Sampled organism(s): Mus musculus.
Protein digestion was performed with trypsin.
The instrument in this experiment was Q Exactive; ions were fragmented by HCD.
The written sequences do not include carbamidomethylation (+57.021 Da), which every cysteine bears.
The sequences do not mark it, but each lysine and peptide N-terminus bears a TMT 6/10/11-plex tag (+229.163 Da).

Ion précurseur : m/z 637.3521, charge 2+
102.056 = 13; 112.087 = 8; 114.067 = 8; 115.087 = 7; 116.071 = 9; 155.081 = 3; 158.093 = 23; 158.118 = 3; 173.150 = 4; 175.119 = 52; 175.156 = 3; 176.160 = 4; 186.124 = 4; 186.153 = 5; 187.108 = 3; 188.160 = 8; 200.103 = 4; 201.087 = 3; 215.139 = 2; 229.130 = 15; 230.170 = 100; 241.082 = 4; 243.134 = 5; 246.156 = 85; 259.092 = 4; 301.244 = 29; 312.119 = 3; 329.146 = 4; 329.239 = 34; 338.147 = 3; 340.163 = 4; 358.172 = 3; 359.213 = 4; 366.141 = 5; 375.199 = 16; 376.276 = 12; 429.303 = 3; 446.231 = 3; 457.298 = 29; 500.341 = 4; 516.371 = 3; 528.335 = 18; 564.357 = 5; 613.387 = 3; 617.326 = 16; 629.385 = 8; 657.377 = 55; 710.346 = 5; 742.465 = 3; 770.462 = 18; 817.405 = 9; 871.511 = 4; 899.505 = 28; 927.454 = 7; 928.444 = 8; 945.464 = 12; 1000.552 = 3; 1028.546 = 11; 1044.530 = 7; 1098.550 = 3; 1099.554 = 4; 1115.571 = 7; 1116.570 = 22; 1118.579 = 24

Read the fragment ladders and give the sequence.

Charge 2+ and m/z 637.3521 put the neutral mass of the precursor at 1272.690 Da.

The y ions, taken from the C-terminus, build up from water plus a proton (19.018):
y1 175.119: +156.101 = R
y2 246.156: +71.037 = A
y3 375.199: +129.043 = E
y5 617.326: +242.127 = a gap consistent with E + L/I
y7 817.405: +200.079 = a gap consistent with A + E
y8 945.464: +128.059 = Q
The whole peptide (MH+) lies 328.23 above the last y ion, matching V with the terminal +229.16

Beginning at a proton (1.007), read the b ions from the N-terminus:
b1 329.239: +328.232 = V with the terminal +229.16
b2 457.298: +128.059 = Q
b3 528.335: +71.037 = A
b4 657.377: +129.042 = E
b5 770.462: +113.085 = L/I
b6 899.505: +129.043 = E
b7 1028.546: +129.041 = E
(MH+ - H2O) less the final b ion: 227.14 = a gap consistent with A + R, or L/I + N, or Q + V

The peptide in the match is VQAELEEAR, at 1272.688 Da by calculation. The steps do not tell L from I, so the letters chosen there are not shown by the ladders.

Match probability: 99%
Peak annotations: y1 175.119, y2 246.156, y3 375.199, y5 617.326, y7 817.405, y8 945.464, b1 329.239, b2 457.298, b3 528.335, b4 657.377, b5 770.462, b6 899.505, b7 1028.546, y1-NH3 158.093, y2-NH3 229.130, y3-NH3 358.172, y8-H2O 927.454, y8-NH3 928.444, a1 301.244, a2 429.303, a3 500.341, a4 629.385, a5 742.465, a6 871.511, a7 1000.552, int(QA) 200.103, int(AE) 201.087, int(EL-CO) 215.139, int(EE-H2O) 241.082, int(EL) 243.134, int(EE) 259.092, int(QAE) 329.146, imm. E 102.056, imm. R-NH3 112.087, intact tag 230.170